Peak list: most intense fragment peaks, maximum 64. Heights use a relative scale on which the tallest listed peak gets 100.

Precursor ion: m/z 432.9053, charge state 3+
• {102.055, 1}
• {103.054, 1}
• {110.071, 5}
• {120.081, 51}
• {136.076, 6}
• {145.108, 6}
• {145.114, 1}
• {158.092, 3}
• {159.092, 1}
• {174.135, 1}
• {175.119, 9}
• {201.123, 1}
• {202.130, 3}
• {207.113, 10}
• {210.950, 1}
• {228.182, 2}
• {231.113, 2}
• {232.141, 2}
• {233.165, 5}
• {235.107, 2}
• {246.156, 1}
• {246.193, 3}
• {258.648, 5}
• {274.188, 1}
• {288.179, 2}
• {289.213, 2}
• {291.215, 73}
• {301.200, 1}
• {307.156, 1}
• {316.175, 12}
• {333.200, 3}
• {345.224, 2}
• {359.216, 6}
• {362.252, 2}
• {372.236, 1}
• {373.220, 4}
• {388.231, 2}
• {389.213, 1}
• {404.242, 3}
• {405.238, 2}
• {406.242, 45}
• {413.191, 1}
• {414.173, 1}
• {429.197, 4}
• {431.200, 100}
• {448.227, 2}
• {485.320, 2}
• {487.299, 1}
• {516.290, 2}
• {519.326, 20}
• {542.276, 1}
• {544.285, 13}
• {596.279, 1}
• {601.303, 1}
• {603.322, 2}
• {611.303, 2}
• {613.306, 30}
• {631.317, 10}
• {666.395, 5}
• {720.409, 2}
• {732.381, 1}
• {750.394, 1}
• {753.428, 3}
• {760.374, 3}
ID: [iTRAQ4plex]-GNDISFIDK[iTRAQ4plex] (near certain, 99%)
Calculated mass: 1295.6965 Da; Precursor mass error: -1.9 ppm; Bond coverage: 8 of 8; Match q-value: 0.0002; Protein match: Leucine rich repeat containing 37 (Lrrc37, A2A9H6); Residues: 2759-2767; Organism: Mus musculus; Precursor neutral mass: 1295.694 Da; Order taken from the database: none
Matched peaks:
• {102.055, 1} ?
• {103.054, 1} ?
• {110.071, 5} ?
• {120.081, 51} immonium F
• {136.076, 6} ?
• {145.108, 6} intact tag
• {145.114, 1} ?
• {158.092, 3} ?
• {159.092, 1} ?
• {174.135, 1} a(1)
• {175.119, 9} ?
• {201.123, 1} internal IS
• {202.130, 3} b(1)
• {207.113, 10} internal SF-CO
• {210.950, 1} ?
• {228.182, 2} ?
• {231.113, 2} ?
• {232.141, 2} ?
• {233.165, 5} ?
• {235.107, 2} internal SF
• {246.156, 1} ?
• {246.193, 3} ?
• {258.648, 5} ?
• {274.188, 1} y(1)-NH3
• {288.179, 2} a(2)
• {289.213, 2} ?
• {291.215, 73} y(1)
• {301.200, 1} ?
• {307.156, 1} ?
• {316.175, 12} b(2)
• {333.200, 3} ?
• {345.224, 2} ?
• {359.216, 6} ?
• {362.252, 2} ?
• {372.236, 1} ?
• {373.220, 4} ?
• {388.231, 2} y(2)-H2O
• {389.213, 1} y(2)-NH3
• {404.242, 3} ?
• {405.238, 2} ?
• {406.242, 45} y(2)
• {413.191, 1} b(3)-H2O
• {414.173, 1} b(3)-NH3
• {429.197, 4} ?
• {431.200, 100} b(3)
• {448.227, 2} ?
• {485.320, 2} ?
• {487.299, 1} ?
• {516.290, 2} a(4)
• {519.326, 20} y(3)
• {542.276, 1} ?
• {544.285, 13} b(4)
• {596.279, 1} ?
• {601.303, 1} ?
• {603.322, 2} a(5)
• {611.303, 2} ?
• {613.306, 30} b(5)-H2O
• {631.317, 10} b(5)
• {666.395, 5} y(4)
• {720.409, 2} ?
• {732.381, 1} ?
• {750.394, 1} ?
• {753.428, 3} y(5)
• {760.374, 3} b(6)-H2O

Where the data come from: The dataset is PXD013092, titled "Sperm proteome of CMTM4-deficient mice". Sample: Mus musculus. Experimental condition: material: sperm; itraq mix: Cmtm4 knockout and wild type. The enzyme used for digestion was trypsin. Data were collected on Q Exactive.